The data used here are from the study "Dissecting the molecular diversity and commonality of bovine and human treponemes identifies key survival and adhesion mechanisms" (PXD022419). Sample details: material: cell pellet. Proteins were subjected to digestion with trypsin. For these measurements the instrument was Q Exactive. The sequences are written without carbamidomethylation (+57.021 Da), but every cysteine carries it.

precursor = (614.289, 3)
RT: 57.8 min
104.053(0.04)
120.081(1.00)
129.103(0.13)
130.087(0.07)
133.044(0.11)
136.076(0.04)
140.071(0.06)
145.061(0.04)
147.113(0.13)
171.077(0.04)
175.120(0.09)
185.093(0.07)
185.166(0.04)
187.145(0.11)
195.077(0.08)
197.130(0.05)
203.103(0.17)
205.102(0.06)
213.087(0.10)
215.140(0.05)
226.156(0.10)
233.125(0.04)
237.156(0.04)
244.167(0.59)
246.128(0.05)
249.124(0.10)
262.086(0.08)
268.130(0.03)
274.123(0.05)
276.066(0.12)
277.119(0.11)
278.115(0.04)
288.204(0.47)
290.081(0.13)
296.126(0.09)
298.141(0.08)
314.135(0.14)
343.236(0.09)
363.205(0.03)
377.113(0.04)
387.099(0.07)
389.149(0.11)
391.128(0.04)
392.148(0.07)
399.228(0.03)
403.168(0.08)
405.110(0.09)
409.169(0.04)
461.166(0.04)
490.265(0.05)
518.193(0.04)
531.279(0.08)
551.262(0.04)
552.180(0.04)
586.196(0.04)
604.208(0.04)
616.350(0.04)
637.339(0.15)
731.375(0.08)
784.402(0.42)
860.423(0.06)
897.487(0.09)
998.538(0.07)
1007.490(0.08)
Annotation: immonium F = 120.081, y2 = 244.167, y1-H2O = 129.103, y1 = 147.113, internal-DCI = 389.149, immonium C(cam) = 133.044, y2-H2O = 226.156, y3 = 343.236, internal-EDC = 405.110, y8 = 1007.490, y6 = 731.375, internal-CEL = 403.168, internal-FED = 392.148, internal-EDC-H2O = 387.099, y1-NH3 = 130.087, y7 = 860.423, y5 = 616.350, internal-FEDC = 552.180, internal-TCE = 391.128, b2 = 145.061, internal-EDCI = 518.193, b6-H2O = 604.208
Best match: GSSTCELVFEDCIVPK
Reliability: high
Modifications: only the fixed ones | Theoretical neutral mass: 1839.8383 Da | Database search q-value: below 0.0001 | Protein: Cyclohex-1-ene-1-carbonyl-CoA dehydrogenase (HMPREF9195_00088, A0AA87THK4) | Observed mass: 1839.845 Da
Likely also present: ETTIFFSDIR (2+, m/z 614.82): y1 = 175.120, y2 = 288.204, y4 = 490.265, y6 = 784.402, y7 = 897.487, y8 = 998.538